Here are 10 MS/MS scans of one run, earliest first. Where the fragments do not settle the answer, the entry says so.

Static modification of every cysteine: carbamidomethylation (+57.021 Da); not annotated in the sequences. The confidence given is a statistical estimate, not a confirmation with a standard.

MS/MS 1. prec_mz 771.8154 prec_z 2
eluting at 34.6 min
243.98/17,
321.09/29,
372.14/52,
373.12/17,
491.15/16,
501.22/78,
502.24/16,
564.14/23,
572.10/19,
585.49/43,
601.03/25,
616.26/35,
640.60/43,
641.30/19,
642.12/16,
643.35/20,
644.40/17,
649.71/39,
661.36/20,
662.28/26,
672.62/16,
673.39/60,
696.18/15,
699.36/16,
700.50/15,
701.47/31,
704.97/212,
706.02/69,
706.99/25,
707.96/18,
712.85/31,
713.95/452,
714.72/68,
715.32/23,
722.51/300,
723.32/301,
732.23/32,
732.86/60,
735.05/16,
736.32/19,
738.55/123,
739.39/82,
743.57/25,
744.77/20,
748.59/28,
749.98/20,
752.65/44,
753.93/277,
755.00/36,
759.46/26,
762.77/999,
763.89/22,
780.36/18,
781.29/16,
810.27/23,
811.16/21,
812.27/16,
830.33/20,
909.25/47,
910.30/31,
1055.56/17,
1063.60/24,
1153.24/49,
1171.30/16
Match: EDEAS(+79.97)TDVDEKPK - moderate, 65%; else EDEAST(+79.97)DVDEKPK - very low, 30%
Neutral mass: 1541.616 Da
Annotated peaks, assuming the first:
| m/z | ion |
|---|---|
| 372.14 | y3 |
| 501.22 | y4 |
| 616.26 | y5 |
| 715.32 | y6 |
| 830.33 | y7 |
| 810.27 | b7-H2O |
| 909.25 | b8-H2O |
| 1153.24 | b10-H2O |
| 723.32 | precursor-H3PO4 2+ |
| 762.77 | precursor-H2O 2+ |
| 373.12 | y3 isotope |
| 502.24 | y4 isotope |
| 910.30 | b8-H2O isotope |

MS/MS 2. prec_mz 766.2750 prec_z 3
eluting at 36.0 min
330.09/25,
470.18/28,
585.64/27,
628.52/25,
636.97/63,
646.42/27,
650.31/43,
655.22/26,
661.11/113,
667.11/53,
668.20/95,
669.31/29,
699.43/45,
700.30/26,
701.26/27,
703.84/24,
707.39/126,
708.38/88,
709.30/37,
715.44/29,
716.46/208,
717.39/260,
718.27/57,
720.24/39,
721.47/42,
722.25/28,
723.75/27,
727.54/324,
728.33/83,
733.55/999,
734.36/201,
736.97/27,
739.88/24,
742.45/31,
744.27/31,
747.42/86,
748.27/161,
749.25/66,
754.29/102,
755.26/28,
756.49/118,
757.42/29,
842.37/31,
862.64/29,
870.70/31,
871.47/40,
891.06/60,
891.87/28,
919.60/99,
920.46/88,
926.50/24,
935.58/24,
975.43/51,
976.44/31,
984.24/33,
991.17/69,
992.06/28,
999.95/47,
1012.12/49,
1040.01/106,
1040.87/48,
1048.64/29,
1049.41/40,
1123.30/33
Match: AEEEGGS(+79.97)EEEGSDRSPQES(+79.97)K - low, 55%; else AEEEGGS(+79.97)EEEGSDRS(+79.97)PQESK - very low, 30%
Neutral mass: 2295.803 Da
Annotated peaks, assuming the first:
| m/z | ion |
|---|---|
| 668.20 | y5 |
| 330.09 | b3 |
| 842.37 | y15-H3PO4 2+ |
| 999.95 | y18-H3PO4 2+ |
| 1040.01 | y18-H2O 2+ |
| 733.55 | precursor-H3PO4 3+ |
| 669.31 | y5 isotope |

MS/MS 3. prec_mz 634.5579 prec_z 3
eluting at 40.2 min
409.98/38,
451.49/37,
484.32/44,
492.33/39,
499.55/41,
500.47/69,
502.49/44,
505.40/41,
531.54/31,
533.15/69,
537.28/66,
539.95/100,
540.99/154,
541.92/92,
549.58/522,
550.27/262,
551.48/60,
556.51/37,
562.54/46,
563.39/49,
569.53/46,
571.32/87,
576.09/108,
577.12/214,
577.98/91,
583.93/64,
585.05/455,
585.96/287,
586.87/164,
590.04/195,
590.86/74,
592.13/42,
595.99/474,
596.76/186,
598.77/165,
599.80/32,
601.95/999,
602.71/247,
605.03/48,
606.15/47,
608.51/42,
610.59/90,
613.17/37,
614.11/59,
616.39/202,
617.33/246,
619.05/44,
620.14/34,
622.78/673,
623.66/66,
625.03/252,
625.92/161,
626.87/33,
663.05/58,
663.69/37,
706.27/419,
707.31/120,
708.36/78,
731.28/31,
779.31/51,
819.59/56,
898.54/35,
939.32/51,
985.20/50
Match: ESS(+79.97)DSTNTT(+79.97)IEDEDAK - very low, 20%; else ES(+79.97)SDSTNTT(+79.97)IEDEDAK - very low, 20%; else ESSDS(+79.97)TNTT(+79.97)IEDEDAK - very low, 10%; else ESS(+79.97)DSTNT(+79.97)TIEDEDAK - very low, 10%
Neutral mass: 1900.652 Da
Annotated peaks, assuming the first:
| m/z | ion |
|---|---|
| 577.12 | y5 |
| 706.27 | y6 |
| 598.77 | b10 2+ |
| 985.20 | b9-H3PO4 |
| 549.58 | b10-H3PO4 2+ |
| 601.95 | precursor-H3PO4 3+ |
| 577.98 | y5 isotope |
| 707.31 | y6 isotope |

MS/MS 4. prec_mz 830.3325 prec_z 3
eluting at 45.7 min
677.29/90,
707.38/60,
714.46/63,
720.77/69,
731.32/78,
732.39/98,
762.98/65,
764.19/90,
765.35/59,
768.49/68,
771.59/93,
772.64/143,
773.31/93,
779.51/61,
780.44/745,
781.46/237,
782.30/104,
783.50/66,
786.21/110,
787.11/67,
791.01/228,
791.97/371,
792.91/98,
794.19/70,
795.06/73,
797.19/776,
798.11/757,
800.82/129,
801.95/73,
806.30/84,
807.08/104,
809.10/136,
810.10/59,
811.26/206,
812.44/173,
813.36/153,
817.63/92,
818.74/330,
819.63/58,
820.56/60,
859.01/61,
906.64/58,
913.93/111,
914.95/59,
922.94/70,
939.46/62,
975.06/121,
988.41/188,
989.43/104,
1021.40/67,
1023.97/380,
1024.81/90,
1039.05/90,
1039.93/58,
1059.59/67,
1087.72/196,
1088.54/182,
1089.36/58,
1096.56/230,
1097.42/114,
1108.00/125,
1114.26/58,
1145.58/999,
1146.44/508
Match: AQDGAAMEM(+15.99)QPLKS(+79.97)EEGGDGDEK - moderate, 70%; else AQDGAAM(+15.99)EMQPLKS(+79.97)EEGGDGDEK - very low, 25%
Neutral mass: 2487.976 Da
Annotated peaks, assuming the first:
| m/z | ion |
|---|---|
| 677.29 | y7 |
| 806.30 | y8 |
| 720.77 | y13 2+ |
| 922.94 | y16 2+ |
| 988.41 | y17 2+ |
| 1023.97 | y18 2+ |
| 1059.59 | y19 2+ |
| 1145.58 | y21 2+ |
| 764.19 | y21 3+ |
| 939.46 | y17-H3PO4 2+ |
| 975.06 | y18-H3PO4 2+ |
| 1039.05 | y20-H3PO4 2+ |

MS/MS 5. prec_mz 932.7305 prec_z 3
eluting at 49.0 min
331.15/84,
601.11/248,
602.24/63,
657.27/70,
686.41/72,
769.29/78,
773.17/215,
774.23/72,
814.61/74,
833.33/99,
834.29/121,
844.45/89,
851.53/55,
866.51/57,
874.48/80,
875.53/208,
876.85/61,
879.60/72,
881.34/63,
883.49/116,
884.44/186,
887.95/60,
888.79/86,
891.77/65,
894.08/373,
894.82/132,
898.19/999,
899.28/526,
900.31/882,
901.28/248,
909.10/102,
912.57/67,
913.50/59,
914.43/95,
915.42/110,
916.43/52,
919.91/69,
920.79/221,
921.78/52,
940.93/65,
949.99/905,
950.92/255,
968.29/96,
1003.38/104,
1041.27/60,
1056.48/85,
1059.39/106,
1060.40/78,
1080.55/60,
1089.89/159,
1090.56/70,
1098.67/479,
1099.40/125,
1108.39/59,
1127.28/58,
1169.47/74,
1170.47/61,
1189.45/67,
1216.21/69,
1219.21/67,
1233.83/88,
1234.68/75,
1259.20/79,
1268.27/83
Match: EAAEAEPAEPSSPAAEAEGASASSTSS(+79.97)PK - low, 40%; else EAAEAEPAEPSSPAAEAEGASASSTS(+79.97)SPK - very low, 20%; else EAAEAEPAEPSSPAAEAEGASASST(+79.97)SSPK - very low, 10%; else EAAEAEPAEPSSPAAEAEGASASS(+79.97)TSSPK - very low, 5%
Neutral mass: 2795.170 Da
Annotated peaks, assuming the first:
| m/z | ion |
|---|---|
| 773.17 | y7 |
| 844.45 | y8 |
| 1059.39 | y11 |
| 949.99 | y20 2+ |
| 1098.67 | y23 2+ |
| 601.11 | b6 |
| 1169.47 | b12 |
| 1099.40 | b24 2+ |
| 833.33 | y9-H3PO4 |
| 888.79 | b19-H2O 2+ |
| 1003.38 | b22-H2O 2+ |
| 898.19 | b9 or b19 2+ |
| 900.31 | precursor-H3PO4 3+ |
| 602.24 | b6 isotope |
| 774.23 | y7 isotope |
| 1060.40 | y11 isotope |
| 1170.47 | b12 isotope |

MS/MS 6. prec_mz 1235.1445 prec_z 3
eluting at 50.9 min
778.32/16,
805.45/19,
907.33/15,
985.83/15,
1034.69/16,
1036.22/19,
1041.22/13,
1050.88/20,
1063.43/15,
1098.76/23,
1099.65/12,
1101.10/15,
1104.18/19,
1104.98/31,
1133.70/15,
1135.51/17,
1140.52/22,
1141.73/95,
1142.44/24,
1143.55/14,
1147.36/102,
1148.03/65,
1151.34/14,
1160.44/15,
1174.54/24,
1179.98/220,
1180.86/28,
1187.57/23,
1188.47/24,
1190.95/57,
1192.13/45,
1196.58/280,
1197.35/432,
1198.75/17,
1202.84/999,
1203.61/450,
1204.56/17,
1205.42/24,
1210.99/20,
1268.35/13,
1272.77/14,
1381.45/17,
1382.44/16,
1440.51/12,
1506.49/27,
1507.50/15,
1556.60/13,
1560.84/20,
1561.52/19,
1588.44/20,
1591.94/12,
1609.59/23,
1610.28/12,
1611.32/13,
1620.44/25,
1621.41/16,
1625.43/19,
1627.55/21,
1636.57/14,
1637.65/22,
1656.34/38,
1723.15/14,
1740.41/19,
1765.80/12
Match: S(+79.97)PEAKEEEEEGEKEEEEEGQEEEEEEDEGVK - high, 90%
Precursor error: +0.1 ppm
Bonds covered: 3 of 30
Neutral mass: 3702.412 Da
Order taken from the database: S1-P2, E3-A4, K5-E18, G19-K31
Annotated peaks:
| m/z | ion |
|---|---|
| 1506.49 | y13 |
| 1620.44 | y27 2+ |
| 1147.36 | y29 3+ |
| 1174.54 | y10-H2O |
| 1197.35 | b11-H3PO4 |
| 1050.88 | b18-H3PO4 2+ |
| 1627.55 | b27-H2O 2+ |
| 1202.84 | precursor-H3PO4 3+ |
| 1507.50 | y13 isotope |

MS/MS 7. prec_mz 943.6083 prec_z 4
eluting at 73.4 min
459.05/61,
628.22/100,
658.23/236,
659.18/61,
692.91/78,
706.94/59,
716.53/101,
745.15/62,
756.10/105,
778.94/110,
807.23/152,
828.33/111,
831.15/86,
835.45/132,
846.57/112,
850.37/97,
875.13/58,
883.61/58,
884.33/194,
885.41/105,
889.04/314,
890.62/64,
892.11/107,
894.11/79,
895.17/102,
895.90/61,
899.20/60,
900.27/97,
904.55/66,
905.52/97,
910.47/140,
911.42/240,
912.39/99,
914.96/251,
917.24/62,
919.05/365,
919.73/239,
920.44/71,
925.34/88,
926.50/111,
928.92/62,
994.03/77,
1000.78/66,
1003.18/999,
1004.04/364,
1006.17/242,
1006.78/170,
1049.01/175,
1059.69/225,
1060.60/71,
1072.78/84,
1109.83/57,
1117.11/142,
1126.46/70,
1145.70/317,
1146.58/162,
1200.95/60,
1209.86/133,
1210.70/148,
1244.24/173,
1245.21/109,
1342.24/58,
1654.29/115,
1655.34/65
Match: MES(+79.97)EAGADDS(+79.97)AEEGDLLDDDDNEDRGDDQLELK - very high, 99%
Precursor error: +5.8 ppm
Bonds covered: 11 of 32
Neutral mass: 3770.404 Da
Order taken from the database: M1-E4, G6-A7, D8-A11, L17-D18, N22-K33
Annotated peaks:
| m/z | ion |
|---|---|
| 716.53 | y12 2+ |
| 889.04 | y15 2+ |
| 1003.18 | y17 2+ |
| 1059.69 | y18 2+ |
| 706.94 | y18 3+ |
| 1117.11 | y19 2+ |
| 1145.70 | y20 2+ |
| 1209.86 | y21 2+ |
| 807.23 | y21 3+ |
| 850.37 | y22 3+ |
| 1006.17 | y26 3+ |
| 1049.01 | y28 3+ |
| 1072.78 | y29 3+ |
| 628.22 | b5 |
| 756.10 | b7 |
| 1654.29 | b15 |
| 884.33 | b16 2+ |
| 994.03 | y17-H2O 2+ |
| 1200.95 | y21-H2O 2+ |
| 658.23 | b7-H3PO4 |
| 1126.46 | b11-H3PO4 |
| 835.45 | b16-H3PO4 2+ |
| 892.11 | b17-H3PO4 2+ |
| 1006.78 | b19-H3PO4 2+ |
| 919.05 | precursor-H3PO4 4+ |
| 659.18 | b7-H3PO4 isotope |
| 1655.34 | b15 isotope |

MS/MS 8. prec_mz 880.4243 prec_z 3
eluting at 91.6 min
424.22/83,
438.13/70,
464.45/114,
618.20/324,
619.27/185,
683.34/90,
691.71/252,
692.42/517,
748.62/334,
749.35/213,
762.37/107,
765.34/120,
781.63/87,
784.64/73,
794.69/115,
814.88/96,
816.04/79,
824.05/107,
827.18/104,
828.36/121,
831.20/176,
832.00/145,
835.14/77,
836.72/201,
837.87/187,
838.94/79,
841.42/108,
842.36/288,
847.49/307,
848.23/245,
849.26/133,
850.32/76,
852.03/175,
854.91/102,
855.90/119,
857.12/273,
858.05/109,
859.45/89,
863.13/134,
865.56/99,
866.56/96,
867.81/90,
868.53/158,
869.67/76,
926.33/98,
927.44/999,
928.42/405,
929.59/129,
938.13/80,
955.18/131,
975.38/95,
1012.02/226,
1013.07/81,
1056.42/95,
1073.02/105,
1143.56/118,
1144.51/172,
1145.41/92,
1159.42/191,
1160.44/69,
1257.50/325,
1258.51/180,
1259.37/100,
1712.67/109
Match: GSGS(+79.97)VDETLFALPAASEPVIPSSAEK - low, 45%; else GS(+79.97)GSVDETLFALPAASEPVIPSSAEK - very low, 35%; else GSGSVDET(+79.97)LFALPAASEPVIPSSAEK - very low, 10%
Neutral mass: 2638.251 Da
Annotated peaks, assuming the first:
| m/z | ion |
|---|---|
| 618.20 | y6 |
| 927.44 | y9 |
| 464.45 | y9 2+ |
| 1056.42 | y10 |
| 1143.56 | y11 |
| 691.71 | y14 2+ |
| 748.62 | y15 2+ |
| 926.33 | b9 |
| 1144.51 | b11 |
| 1257.50 | b12 |
| 1712.67 | b17 |
| 955.18 | b19 2+ |
| 828.36 | b9-H3PO4 |
| 975.38 | b10-H3PO4 |
| 1159.42 | b12-H3PO4 |
| 847.49 | precursor-H3PO4 3+ |
| 928.42 | y9 isotope |
| 1145.41 | b11 isotope |
| 1160.44 | b12-H3PO4 isotope |
| 1258.51 | b12 isotope |

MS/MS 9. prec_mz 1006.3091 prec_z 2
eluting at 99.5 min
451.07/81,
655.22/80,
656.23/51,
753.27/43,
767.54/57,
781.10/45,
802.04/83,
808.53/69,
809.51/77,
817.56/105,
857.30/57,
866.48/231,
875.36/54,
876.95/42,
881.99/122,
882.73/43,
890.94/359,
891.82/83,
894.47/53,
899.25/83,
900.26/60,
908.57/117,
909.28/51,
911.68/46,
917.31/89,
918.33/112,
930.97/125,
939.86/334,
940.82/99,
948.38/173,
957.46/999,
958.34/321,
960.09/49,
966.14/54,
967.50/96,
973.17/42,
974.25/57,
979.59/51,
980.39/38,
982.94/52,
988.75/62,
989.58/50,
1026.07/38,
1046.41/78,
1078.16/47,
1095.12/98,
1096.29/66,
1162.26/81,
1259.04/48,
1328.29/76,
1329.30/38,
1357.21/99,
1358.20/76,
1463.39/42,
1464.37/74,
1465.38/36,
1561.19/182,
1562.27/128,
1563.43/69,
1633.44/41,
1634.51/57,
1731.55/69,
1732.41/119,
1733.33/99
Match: EES(+79.97)EES(+79.97)DEDM(+15.99)GFGLFD - high, 95%
Precursor error: +1.7 ppm
Bonds covered: 6 of 15
Neutral mass: 2010.604 Da
Order taken from the database: E1-E5, S6-D7, G11-F12, G13-D16
Annotated peaks:
| m/z | ion |
|---|---|
| 451.07 | y4 |
| 655.22 | y6 |
| 802.04 | y7 |
| 917.31 | y8 |
| 1046.41 | y9 |
| 1328.29 | y11 |
| 966.14 | b7 |
| 1095.12 | b8 |
| 1357.21 | b10 |
| 1561.19 | b12 |
| 899.25 | y8-H2O |
| 753.27 | b6-H3PO4 |
| 1463.39 | b12-H3PO4 |
| 1633.44 | b14-H3PO4 |
| 890.94 | b15-H3PO4 2+ |
| 957.46 | precursor-H3PO4 2+ |
| 900.26 | y8-H2O isotope |
| 1096.29 | b8 isotope |
| 1329.30 | y11 isotope |
| 1358.20 | b10 isotope |
| 1562.27 | b12 isotope |

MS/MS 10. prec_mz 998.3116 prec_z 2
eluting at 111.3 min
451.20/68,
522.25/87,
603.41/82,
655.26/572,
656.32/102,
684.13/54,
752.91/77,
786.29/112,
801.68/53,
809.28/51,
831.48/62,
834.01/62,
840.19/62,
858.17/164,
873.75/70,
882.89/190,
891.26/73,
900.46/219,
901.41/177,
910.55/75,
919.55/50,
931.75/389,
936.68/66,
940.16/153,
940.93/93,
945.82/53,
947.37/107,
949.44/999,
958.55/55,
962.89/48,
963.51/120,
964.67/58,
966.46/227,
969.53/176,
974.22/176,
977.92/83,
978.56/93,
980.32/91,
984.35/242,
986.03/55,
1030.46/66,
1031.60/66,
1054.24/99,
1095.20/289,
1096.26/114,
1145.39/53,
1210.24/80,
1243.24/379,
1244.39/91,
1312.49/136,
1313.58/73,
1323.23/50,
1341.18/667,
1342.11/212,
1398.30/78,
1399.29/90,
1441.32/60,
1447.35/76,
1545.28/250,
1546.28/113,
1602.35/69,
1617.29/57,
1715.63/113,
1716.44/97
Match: EES(+79.97)EES(+79.97)DEDMGFGLFD - very high, 99%
Precursor error: +1.6 ppm
Bonds covered: 11 of 15
Neutral mass: 1994.609 Da
Order taken from the database: E1-E4, F15-D16
Annotated peaks:
| m/z | ion |
|---|---|
| 451.20 | y4 |
| 655.26 | y6 |
| 786.29 | y7 |
| 1030.46 | y9 |
| 1145.39 | y10 |
| 1312.49 | y11 |
| 1441.32 | y12 |
| 684.13 | b5 |
| 1095.20 | b8 |
| 1210.24 | b9 |
| 1341.18 | b10 |
| 1398.30 | b11 |
| 1545.28 | b12 |
| 1602.35 | b13 |
| 1715.63 | b14 |
| 1243.24 | b10-H3PO4 |
| 1323.23 | b10-H2O |
| 1447.35 | b12-H3PO4 |
| 1617.29 | b14-H3PO4 |
| 949.44 | precursor-H3PO4 2+ |
| 656.32 | y6 isotope |
| 1096.26 | b8 isotope |
| 1244.39 | b10-H3PO4 isotope |
| 1313.58 | y11 isotope |
| 1342.11 | b10 isotope |
| 1546.28 | b12 isotope |
| 1716.44 | b14 isotope |

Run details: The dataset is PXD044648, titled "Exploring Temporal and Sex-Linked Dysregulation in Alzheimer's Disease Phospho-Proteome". The origin of the sample is Mus musculus. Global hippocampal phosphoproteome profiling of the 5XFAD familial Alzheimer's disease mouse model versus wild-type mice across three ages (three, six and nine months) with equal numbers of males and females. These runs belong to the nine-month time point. Experimental condition: material: hippocampus; time: 9 months of age; extract: TiO2-enriched phosphopeptides. enzyme=trypsin. Spectra were recorded on LTQ Orbitrap Elite using CID fragmentation. MS2 resolution: low (0.5 m/z tolerance).